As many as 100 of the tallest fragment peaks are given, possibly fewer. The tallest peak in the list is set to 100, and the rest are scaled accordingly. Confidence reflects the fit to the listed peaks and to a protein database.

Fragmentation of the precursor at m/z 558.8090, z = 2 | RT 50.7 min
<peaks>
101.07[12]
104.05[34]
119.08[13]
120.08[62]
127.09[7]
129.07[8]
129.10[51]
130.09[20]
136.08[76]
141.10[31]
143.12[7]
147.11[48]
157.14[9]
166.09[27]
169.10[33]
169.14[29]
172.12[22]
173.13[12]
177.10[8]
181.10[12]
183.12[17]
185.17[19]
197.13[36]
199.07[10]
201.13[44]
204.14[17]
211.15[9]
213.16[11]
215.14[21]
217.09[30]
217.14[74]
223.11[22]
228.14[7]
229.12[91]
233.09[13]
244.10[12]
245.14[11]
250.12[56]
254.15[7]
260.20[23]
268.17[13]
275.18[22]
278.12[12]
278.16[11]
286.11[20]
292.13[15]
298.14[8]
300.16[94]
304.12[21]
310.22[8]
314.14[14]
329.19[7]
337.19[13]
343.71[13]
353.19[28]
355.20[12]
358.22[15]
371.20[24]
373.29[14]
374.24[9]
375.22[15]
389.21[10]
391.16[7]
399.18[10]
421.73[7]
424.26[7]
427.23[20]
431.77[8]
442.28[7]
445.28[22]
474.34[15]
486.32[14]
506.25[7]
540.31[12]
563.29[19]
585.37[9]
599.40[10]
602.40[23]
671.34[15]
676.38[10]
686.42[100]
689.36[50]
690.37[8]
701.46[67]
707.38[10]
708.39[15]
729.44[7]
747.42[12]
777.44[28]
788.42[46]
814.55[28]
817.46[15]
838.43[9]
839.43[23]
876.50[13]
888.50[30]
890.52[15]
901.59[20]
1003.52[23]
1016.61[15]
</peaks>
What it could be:
#1 LDAMPSELLK (99%)
Modifications: none
Chemical formula: C49H85N11O16S
Precursor mass error: +12.3 ppm
Intensity explained: 29%
Bonds covered: 7 of 9
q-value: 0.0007
Order not shown by the fragments: P5-E7
Labelled peaks: 686.42 y6, 300.16 b3, 229.12 b2, 129.10 y1-H2O, 147.11 y1, 201.13 a2, 104.05 Imm-M, 888.50 y8, 260.20 y2, 1003.52 y9, 427.23 internal PSEL, 130.09 y1-NH3, 817.46 y7, 373.29 y3, 343.71 y6++, 540.31 internal PSELL

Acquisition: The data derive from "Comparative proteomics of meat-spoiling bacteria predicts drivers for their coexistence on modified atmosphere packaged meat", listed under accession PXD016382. Experimental condition: material: bacterial cells; medium: meat simulation medium; time: exponential growth phase. The proteins had been digested by trypsin. Fragmentation by HCD; spectra measured on Q Exactive HF-X.